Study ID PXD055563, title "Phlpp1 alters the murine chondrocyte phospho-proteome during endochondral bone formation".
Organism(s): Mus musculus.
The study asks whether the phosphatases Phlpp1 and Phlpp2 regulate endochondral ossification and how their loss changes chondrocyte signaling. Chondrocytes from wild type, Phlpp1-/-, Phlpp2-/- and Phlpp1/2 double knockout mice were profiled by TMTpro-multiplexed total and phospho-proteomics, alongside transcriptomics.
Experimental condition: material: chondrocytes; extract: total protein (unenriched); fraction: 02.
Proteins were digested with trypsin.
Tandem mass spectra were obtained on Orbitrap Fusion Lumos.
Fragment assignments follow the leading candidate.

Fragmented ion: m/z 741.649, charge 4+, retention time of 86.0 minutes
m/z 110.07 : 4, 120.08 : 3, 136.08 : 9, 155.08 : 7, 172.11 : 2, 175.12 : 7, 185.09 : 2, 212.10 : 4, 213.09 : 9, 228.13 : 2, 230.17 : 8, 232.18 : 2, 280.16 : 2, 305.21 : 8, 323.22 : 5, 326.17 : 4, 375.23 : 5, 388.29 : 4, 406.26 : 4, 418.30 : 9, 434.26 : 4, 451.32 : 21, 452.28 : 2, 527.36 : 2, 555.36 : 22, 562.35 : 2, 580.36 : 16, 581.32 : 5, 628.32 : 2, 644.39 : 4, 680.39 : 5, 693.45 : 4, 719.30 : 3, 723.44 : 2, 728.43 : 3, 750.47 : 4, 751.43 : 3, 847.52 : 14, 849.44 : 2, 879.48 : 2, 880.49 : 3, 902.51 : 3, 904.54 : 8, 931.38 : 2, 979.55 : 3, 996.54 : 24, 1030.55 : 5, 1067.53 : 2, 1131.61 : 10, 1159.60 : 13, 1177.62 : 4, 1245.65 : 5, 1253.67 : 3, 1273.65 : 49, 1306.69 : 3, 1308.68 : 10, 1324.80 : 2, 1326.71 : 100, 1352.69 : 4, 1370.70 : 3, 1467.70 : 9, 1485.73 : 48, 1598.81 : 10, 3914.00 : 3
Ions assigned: b9 (1273.65), b11 (1485.73), b7 (996.54), b2 (555.36), y1 (451.32), y2 (580.36), y5 (847.52), b8 (1159.60), b12 (1598.81), a8 (1131.61), b1 (418.30), immonium Y (136.08), b11-H2O (1467.70), internal PD (213.09), y6 (904.54), whole tag (305.21), internal GP (155.08), a9 (1245.65), b10-H2O (1352.69), internal NP (212.10), immonium H (110.07), y4 (750.47), y3 (693.45), internal PDL (326.17), b10 (1370.70), b9-H2O++ (628.32), b4 (723.44), a2 (527.36), internal VQ (228.13), internal PD-CO (185.09), y2-H2O (562.35), b13++ (849.44)
Proposed peptide: (tmtpro)-IHPATGDYNPDLVQAYGPGLEK(tmtpro) (99%)
PTMs: a TMTpro tag on the N-terminus and a TMTpro tag on K22; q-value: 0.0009; From protein: Filamin-B (Flnb, Q80X90); Position in protein: 636-657; Organism: Mus musculus; Specificity: one end was not made by the enzyme; Order taken from the database: P3-A4, T5-D7, Q14-Y16